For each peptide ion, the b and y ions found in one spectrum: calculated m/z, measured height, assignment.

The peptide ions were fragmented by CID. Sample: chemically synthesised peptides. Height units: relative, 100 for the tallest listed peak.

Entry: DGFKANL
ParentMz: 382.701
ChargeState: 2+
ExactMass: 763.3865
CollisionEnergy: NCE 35
(132.102 27) y1, (173.056 28) b2, (246.145 7) y2, (296.676 9) y5 2+, (317.182 19) y3
(320.124 31) b3, (325.187 10) y6 2+, (445.277 67) y4, (448.219 4) b4, (519.256 9) b5
(592.345 69) y5, (633.299 100) b6, (649.367 3) y6

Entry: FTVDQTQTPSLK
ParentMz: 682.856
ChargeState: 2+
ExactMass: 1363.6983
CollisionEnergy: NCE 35
(249.123 9) b2, (260.197 2) y2, (347.229 4) y3, (348.192 2) b3, (387.721 3) y7 2+
(444.282 95) y4, (451.751 2) y8 2+, (463.219 15) b4, (509.264 2) y9 2+, (545.329 48) y5
(558.798 26) y10 2+, (591.277 10) b5, (673.388 100) y6, (692.325 4) b6, (774.436 49) y7
(820.384 10) b7, (902.494 26) y8, (921.431 23) b8, (1017.521 63) y9, (1018.484 27) b9
(1105.516 1) b10, (1116.589 31) y10, (1217.637 2) y11, (1218.600 9) b11

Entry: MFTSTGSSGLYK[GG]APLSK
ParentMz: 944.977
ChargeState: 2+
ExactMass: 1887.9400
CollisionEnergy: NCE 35
(279.116 2) b2, (347.229 4) y3, (380.164 7) b3, (444.282 100) y4, (467.196 1) b4
(515.319 68) y5, (517.306 2) y8 2+, (568.244 3) b5, (589.332 4) y10 2+, (625.265 3) b6
(632.848 2) y11 2+, (661.359 4) y12 2+, (712.297 13) b7, (723.340 1) b13 2+, (755.399 25) y14 2+
(757.457 48) y6, (799.329 4) b8, (805.923 30) y15 2+, (828.409 2) b15 2+, (856.351 4) b9
(871.925 4) b16 2+, (879.457 11) y16 2+, (920.520 61) y7, (969.435 7) b10, (1033.604 16) y8
(1090.625 44) y9, (1132.498 11) b11, (1177.658 34) y10, (1264.690 21) y11, (1321.711 44) y12
(1374.636 41) b12, (1422.759 15) y13, (1445.673 57) b13, (1509.791 9) y14, (1610.838 4) y15
(1655.810 8) b15, (1742.842 2) b16